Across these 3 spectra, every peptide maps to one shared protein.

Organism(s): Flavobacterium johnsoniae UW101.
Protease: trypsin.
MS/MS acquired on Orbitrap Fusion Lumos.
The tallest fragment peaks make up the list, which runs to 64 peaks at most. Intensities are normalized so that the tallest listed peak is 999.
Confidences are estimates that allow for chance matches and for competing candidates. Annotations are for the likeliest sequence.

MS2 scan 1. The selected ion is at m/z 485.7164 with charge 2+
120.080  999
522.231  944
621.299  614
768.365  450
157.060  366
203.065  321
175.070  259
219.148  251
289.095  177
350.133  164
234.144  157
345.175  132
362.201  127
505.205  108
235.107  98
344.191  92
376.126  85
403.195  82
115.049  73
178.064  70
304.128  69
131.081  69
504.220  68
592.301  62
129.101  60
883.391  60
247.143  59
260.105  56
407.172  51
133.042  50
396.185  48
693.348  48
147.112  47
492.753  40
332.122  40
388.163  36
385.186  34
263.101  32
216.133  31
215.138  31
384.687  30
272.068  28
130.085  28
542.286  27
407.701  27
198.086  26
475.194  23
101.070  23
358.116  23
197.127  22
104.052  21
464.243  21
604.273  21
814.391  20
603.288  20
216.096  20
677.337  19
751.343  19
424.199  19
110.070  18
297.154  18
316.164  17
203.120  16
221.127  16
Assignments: {"y1 +K": 147.112, "y2 +S": 234.144, "y3 +Q": 362.201, "y4 +C(+57.02)": 522.231, "y5 +V": 621.299, "y6 +F": 768.365, "y6^2+": 384.687, "y7 +D": 883.391, "b2 +SD": 203.065, "b3 +F": 350.133, "y1-18": 129.101, "y1-17": 130.085, "y2-18": 216.133, "y3-18": 344.191, "y3-17": 345.175, "y4-18": 504.220, "y4-17": 505.205, "y5-18": 603.288, "y5-17": 604.273, "y6-17": 751.343, "b3-18": 332.122, "a2": 175.070, "internal QS-18": 198.086, "internal QS": 216.096, "internal FV-28": 219.148, "internal DF-28": 235.107, "internal FV": 247.143, "internal VC(+57.02)": 260.105, "internal DF": 263.101, "internal C(+57.02)Q": 289.095, "internal C(+57.02)QS-18": 358.116, "internal C(+57.02)QS": 376.126, "internal VC(+57.02)Q": 388.163, "internal FVC(+57.02)": 407.172, "internal VC(+57.02)QS": 475.194, "immonium Q": 101.070, "immonium F": 120.080, "immonium C(cam)": 133.042}
Proposed peptides: {"SDFVC(+57.02)QSK": 0.99}

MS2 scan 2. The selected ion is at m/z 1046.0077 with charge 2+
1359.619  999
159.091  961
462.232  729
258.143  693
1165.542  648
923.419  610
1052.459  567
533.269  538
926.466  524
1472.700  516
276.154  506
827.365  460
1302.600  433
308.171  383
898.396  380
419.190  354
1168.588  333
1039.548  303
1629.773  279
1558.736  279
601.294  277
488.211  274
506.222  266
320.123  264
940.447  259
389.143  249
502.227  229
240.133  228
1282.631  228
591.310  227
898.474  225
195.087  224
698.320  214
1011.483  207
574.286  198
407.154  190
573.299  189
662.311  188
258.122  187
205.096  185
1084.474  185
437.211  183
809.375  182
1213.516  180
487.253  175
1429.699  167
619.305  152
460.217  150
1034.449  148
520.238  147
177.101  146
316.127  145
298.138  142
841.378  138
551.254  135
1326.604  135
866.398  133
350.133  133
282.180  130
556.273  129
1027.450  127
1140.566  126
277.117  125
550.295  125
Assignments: {"y2 +EK": 276.154, "y3 +W": 462.232, "y4 +A": 533.269, "y5 +E": 662.311, "y6 +F": 809.375, "y7 +G": 866.398, "y8 +G": 923.419, "y9 +E": 1052.459, "y10 +L": 1165.542, "y11 +H": 1302.600, "y12 +G": 1359.619, "y13 +I": 1472.700, "b4": 419.190, "b5 +S": 506.222, "b6 +I": 619.305, "b9 +IGH": 926.466, "b10 +L": 1039.548, "b11 +E": 1168.588, "b13 +GG": 1282.631, "b14 +F": 1429.699, "b15 +E": 1558.736, "b16 +A": 1629.773, "y2-18": 258.143, "y9-18": 1034.449, "b5-18": 488.211, "b6-18": 601.294, "a6": 591.310, "a9": 898.474, "internal GF-28": 177.101, "internal GH": 195.087, "internal GF": 205.096, "internal AW": 258.122, "internal FE": 277.117, "internal IGH": 308.171, "internal WE": 316.127, "internal GFD": 320.123, "internal FDS": 350.133, "internal GFDS": 407.154, "internal GHLE": 437.211, "immonium W": 159.091}
Proposed peptides: {"VGFDSIIGHLEGGFEAWEK": 0.99}

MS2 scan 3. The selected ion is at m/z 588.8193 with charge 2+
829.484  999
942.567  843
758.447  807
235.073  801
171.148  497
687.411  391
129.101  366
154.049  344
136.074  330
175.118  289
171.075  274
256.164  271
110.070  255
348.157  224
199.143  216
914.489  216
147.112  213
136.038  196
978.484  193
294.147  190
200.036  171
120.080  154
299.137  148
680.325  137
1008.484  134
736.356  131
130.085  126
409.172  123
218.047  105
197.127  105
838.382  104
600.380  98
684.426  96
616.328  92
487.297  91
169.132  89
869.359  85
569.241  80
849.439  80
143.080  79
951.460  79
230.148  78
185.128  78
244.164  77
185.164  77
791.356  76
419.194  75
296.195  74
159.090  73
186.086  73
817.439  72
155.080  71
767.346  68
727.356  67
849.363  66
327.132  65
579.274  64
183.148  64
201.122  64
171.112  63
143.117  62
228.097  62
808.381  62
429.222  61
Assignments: {"y1 +R": 175.118, "y4 +LQA": 487.297, "y5 +I": 600.380, "y6 +S": 687.411, "y7 +A": 758.447, "y8 +A": 829.484, "y9 +I": 942.567, "b2 +SM(+15.99)": 235.073, "b3 +I": 348.157, "b4 +A": 419.194, "b2-64": 171.075, "internal IAA": 256.164}
Proposed peptides: {"SM(+15.99)IAASILQAR": 0.99}

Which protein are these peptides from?
Beta-lactamase domain protein (Fjoh_4881, A5FA92).

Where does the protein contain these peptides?
VGFDSIIGHLEGGFEAWEK (335-353), SMIAASILQAR (428-438), SDFVCQSK (461-468).

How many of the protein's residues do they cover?
Together they cover 38 out of 471 residues (8%).